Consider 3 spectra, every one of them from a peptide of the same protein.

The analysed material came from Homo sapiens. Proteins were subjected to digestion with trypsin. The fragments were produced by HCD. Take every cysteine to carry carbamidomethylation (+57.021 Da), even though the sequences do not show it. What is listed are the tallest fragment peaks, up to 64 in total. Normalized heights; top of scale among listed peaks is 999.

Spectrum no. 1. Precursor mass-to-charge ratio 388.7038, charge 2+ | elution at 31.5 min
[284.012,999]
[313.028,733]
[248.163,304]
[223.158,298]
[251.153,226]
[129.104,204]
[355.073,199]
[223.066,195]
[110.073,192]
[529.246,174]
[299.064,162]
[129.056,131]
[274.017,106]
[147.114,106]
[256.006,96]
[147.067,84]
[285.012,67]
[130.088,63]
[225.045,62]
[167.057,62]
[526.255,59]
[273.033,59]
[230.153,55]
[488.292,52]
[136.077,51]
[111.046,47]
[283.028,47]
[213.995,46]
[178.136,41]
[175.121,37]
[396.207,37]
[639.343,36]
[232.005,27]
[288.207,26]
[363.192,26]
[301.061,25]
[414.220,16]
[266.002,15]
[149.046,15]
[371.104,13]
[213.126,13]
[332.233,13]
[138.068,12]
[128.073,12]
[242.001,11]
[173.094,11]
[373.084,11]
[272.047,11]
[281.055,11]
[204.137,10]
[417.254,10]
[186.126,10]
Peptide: HIYDTK
P(correct): 98%
Could also be: -
Peaks accounted for:
imm. H	110.073
y1-H2O	129.104
y1-NH3	130.088
imm. Y	136.077
y1	147.114
a2	223.158
y2-H2O	230.153
y2	248.163
b2	251.153
y3	363.192
b3-H2O	396.207
b3	414.220
y4	526.255
b4	529.246
y5	639.343

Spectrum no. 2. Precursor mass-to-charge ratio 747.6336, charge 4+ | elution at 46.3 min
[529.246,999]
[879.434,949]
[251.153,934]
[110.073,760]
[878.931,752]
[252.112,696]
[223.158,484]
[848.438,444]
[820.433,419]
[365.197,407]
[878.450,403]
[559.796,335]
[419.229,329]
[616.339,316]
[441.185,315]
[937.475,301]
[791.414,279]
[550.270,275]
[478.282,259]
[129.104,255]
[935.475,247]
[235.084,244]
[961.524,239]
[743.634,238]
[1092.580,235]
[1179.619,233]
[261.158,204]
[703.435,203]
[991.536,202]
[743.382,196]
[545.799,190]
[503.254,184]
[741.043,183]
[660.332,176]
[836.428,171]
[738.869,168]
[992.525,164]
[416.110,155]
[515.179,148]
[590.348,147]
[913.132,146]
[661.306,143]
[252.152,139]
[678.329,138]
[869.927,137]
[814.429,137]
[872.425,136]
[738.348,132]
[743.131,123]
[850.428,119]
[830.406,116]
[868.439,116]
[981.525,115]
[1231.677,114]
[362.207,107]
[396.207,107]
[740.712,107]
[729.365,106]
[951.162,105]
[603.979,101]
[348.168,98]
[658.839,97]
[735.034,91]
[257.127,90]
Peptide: HLYDPKNHILPPMDHSTISLQMGTNK
P(correct): 99%
Could also be: -
Peaks accounted for:
imm. H	110.073
y1-H2O	129.104
a2	223.158
b2	251.153
NH internal	252.112
y2	261.158
y3	362.207
NHI internal	365.197
y4	419.229
PPMD internal	441.185
NHIL internal	478.282
b8^2+	503.254
b4	529.246
y5	550.270
b9^2+	559.796
PKNHI internal	590.348
b10^2+	616.339
y12^2+	658.839
y6-NH3	661.306
y6	678.329
PKNHIL internal	703.435
prec-H2O^4+	743.131
prec-NH3^4+	743.382
prec-NH3^4+ M+1	743.634
y7	791.414
y22^3+	820.433
y15^2+	830.406
b14^2+	836.428
b7-H2O	850.428
b7	868.439
y16-H2O^2+	869.927
y8	878.450
y16^2+	878.931
y16^2+ M+1	879.434
y24^3+	913.132
y17^2+	935.475
y9	991.536
y10	1092.580
y11	1179.619
b10	1231.677

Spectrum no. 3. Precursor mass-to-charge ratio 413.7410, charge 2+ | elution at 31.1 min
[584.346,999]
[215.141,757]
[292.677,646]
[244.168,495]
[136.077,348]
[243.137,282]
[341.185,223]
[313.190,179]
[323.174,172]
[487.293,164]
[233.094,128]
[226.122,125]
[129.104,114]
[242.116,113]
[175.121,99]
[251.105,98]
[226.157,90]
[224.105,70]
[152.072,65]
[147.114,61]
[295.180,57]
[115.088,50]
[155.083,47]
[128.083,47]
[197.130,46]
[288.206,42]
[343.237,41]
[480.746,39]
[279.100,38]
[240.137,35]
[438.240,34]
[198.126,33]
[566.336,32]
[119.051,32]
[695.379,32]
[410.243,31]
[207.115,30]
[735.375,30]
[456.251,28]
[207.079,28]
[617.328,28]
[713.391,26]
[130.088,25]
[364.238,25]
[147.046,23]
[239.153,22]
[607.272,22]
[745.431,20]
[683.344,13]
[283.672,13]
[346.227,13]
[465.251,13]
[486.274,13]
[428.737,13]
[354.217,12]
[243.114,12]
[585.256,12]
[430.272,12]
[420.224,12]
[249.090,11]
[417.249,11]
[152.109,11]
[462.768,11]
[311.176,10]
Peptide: LQ[Deamidated]PGSVPK
P(correct): 99%
Could also be: -
Peaks accounted for:
y1-H2O	129.104
y1-NH3	130.088
y1	147.114
PG internal	155.083
VP internal	197.130
a2	215.141
PGS-H2O internal	224.105
y2-H2O	226.157
PGS internal	242.116
b2	243.137
y2	244.168
y6-H2O^2+	283.672
y6^2+	292.677
PGSV internal	341.185
y3	343.237
y4	430.272
PGSVP internal	438.240
y5	487.293
y6-H2O	566.336
y6	584.346
y7-H2O	695.379
y7	713.391

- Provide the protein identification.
  Calponin-2 (CNN2, Q99439).

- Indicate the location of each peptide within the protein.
  LQPGSVPK (67-74), HLYDPKNHILPPMDHSTISLQMGTNK (189-214), HIYDTK (229-234).

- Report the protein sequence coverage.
  13% coverage, from 40 of 309 residues.